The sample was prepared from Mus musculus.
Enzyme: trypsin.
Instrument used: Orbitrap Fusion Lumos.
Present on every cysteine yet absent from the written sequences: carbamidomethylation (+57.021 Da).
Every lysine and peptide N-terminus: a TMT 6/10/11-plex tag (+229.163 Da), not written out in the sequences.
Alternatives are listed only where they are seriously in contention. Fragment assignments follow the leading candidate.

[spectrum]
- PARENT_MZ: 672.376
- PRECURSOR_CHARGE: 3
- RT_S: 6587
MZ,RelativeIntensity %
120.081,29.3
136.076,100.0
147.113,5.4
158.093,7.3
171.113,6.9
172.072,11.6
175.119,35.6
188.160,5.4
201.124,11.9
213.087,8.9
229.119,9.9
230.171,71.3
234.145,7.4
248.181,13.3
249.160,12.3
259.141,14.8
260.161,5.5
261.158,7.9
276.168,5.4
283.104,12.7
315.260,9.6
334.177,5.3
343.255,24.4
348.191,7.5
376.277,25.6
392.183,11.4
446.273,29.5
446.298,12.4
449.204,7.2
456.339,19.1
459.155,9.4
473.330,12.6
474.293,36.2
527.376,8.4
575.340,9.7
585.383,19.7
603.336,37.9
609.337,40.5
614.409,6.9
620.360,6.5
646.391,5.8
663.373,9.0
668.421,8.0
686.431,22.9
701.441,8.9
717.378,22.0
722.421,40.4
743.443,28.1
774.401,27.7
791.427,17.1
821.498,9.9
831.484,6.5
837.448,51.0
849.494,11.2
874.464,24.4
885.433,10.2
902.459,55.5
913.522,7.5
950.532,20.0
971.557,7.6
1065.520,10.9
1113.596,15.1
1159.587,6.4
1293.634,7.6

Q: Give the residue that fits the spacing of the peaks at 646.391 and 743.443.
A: For a gap of 97.052, the match is proline (P), with residue mass 97.053.

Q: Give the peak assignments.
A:
175.12 → y1 +R
446.27 → y4 +SAL
646.39 → y6 +TV
743.44 → y7 +P
971.56 → y9 +DL
343.26 → b1 +I
456.34 → b2 +I
527.38 → b3 +A
614.41 → b4 +S
701.44 → b5 +S
913.52 → b7 +PD
1159.59 → b9 +MD
158.09 → y1-NH3
315.26 → a1
230.17 → cleaved tag

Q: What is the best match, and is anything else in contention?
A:
1. IIASSPDMDLPTVSALR, 0.99

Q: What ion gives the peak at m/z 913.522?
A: The signal at m/z 913.522 is annotated b7: the first 7 residues (IIASSPD), charge 1+.

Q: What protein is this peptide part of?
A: Pyrroline-5-carboxylate reductase 2 (Pycr2, Q922Q4), residues 30 to 46.

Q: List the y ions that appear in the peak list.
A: y1, y4, y6, y7 and y9.

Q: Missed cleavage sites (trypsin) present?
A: No missed cleavages.